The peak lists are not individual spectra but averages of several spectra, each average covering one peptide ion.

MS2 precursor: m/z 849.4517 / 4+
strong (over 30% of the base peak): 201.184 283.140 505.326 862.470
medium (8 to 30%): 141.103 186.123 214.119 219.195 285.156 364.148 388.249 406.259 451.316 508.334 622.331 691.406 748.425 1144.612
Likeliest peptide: [iTRAQ8plex]-TVWGNPANVANVVGGETFDVVLDNNGK[iTRAQ8plex]
Confidence: highly likely, 90%
PTMs: an iTRAQ 8-plex tag on the N-terminus and an iTRAQ 8-plex tag on K27
Calculated mass: 3393.7778 Da
Bonds covered: 7 of 26
Protein match: Chloroplast stem-loop binding protein of 41 kDa a, chloroplastic (CSP41A, Q9LYA9)
Position in protein: 141-167
Protein's organism: Arabidopsis thaliana
Residues whose order the peaks leave open: P6-N25
Labelled peaks: 186.123 is internal NV-CO; 214.119 is internal NV; 283.140 is internal NPA; 285.156 is internal ANV; 364.148 is internal TFD; 406.259 is b1; 451.316 is y1; 505.326 is b2; 508.334 is y2; 691.406 is b3; 748.425 is b4; 862.470 is b5

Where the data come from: The sample was prepared from Arabidopsis thaliana. Fragmentation method: HCD.